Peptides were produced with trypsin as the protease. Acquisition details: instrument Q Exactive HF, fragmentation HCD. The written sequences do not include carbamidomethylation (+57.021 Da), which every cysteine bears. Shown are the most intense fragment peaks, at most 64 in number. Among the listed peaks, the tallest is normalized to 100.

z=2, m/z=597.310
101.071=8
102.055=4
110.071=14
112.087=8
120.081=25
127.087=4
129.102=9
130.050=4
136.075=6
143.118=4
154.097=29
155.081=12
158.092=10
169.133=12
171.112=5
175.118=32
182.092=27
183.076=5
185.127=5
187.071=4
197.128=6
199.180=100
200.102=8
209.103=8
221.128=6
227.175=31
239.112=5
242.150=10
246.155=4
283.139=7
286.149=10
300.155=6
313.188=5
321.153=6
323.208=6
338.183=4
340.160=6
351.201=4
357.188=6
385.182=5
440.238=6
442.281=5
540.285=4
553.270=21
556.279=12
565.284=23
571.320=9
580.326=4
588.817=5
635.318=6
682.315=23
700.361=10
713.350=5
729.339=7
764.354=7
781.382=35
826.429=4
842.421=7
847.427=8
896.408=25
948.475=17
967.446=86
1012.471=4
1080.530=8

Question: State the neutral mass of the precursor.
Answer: 1192.605 Da, found by subtracting 1.00728 from the m/z and multiplying the difference by 2.

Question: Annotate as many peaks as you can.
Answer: y1 175.118 | y2 338.183 | y4 553.270 | y5 682.315 | y6 781.382 | y7 896.408 | y8 967.446 | y9 1080.530 | b2 227.175 | y1-NH3 158.092 | y2-NH3 321.153 | y6-NH3 764.354 | a2 199.180 | internal IA 185.127 | internal AD 187.071 | internal IAD 300.155 | Imm-Q 101.071 | Imm-E 102.055 | Imm-R-NH3 112.087 | Imm-Y 136.075

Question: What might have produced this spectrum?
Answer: IIADVESQYR
Probability correct: 99%